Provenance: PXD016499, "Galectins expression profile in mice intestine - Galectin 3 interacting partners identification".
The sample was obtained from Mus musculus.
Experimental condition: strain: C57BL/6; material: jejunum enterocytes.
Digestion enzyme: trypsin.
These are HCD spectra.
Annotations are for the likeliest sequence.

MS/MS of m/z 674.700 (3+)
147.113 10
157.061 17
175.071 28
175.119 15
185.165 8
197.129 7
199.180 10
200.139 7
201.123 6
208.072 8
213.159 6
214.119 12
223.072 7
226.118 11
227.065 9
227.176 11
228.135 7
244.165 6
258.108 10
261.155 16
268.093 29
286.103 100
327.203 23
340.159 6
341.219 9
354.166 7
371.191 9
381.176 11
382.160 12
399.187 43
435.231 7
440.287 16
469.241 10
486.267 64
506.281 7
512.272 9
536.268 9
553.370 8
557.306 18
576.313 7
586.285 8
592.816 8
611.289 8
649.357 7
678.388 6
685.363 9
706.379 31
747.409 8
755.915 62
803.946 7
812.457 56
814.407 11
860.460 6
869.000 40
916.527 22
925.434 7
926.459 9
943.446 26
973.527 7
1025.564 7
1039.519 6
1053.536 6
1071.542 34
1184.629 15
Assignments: 147.113 (y1), 261.155 (y2), 486.267 (y4), 557.306 (y5), 685.363 (y6), 814.407 (y7), 943.446 (y8), 1071.542 (y9), 536.268 (y9^2+), 1184.629 (y10), 592.816 (y10^2+), 649.357 (y11^2+), 706.379 (y12^2+), 755.915 (y13^2+), 812.457 (y14^2+), 869.000 (y15^2+), 286.103 (b2), 399.187 (b3), 512.272 (b4), 469.241 (y4-17), 925.434 (y8-18), 1053.536 (y9-18), 747.409 (y13-17^2+), 803.946 (y14-17^2+), 268.093 (b2-18), 381.176 (b3-18), 382.160 (b3-17), 258.108 (a2), 371.191 (a3), 185.165 (internal-IV-28), 199.180 (internal-LI-28), 200.139 (internal-NL-28), 213.159 (internal-IV), 214.119 (internal-VN), 226.118 (internal-PQ), 227.176 (internal-LI), 228.135 (internal-NL), 327.203 (internal-IVN), 340.159 (internal-PQN), 341.219 (internal-NLL), 440.287 (internal-LIVN)
Likeliest peptide: [Acetyl]-DQLIVNLLKEEQAPQNK, favoured